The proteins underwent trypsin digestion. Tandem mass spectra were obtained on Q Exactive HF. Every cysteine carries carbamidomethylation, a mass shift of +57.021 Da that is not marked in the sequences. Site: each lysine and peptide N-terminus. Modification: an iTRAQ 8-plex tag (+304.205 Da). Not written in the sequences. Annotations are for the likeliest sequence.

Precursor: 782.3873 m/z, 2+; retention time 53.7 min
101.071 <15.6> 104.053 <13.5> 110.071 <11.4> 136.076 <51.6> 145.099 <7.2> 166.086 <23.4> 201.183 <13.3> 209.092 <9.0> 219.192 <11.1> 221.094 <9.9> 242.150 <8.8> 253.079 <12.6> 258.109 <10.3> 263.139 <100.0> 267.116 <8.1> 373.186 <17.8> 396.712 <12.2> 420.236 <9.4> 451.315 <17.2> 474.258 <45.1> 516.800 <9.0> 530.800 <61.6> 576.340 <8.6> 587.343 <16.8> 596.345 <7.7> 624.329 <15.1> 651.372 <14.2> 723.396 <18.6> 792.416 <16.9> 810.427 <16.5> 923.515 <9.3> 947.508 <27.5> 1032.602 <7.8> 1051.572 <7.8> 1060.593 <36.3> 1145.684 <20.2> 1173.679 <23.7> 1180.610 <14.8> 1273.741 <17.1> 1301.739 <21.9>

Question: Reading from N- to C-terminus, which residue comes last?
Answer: Residue: alanine (A).

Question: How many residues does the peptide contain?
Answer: 11 residues long.

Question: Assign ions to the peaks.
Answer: imm. Q 101.07, imm. M 104.05, imm. Y 136.08, y2 221.09, b1 420.24, b3 624.33, b4 723.40, b5-H2O 792.42, b5 810.43, b6 923.52, b7 1051.57, b8 1180.61

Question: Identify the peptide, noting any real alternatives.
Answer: DGFVSLQEYMA (confident, 99%)

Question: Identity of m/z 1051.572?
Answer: It is b7 at m/z 1051.572: the first 7 residues (DGFVSLQ), charge 1+.

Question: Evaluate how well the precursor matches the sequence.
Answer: Theoretical m/z = 782.3870, thus error = +0.4 ppm.

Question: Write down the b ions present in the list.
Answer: b1, b3, b4, b5, b6, b7 and b8.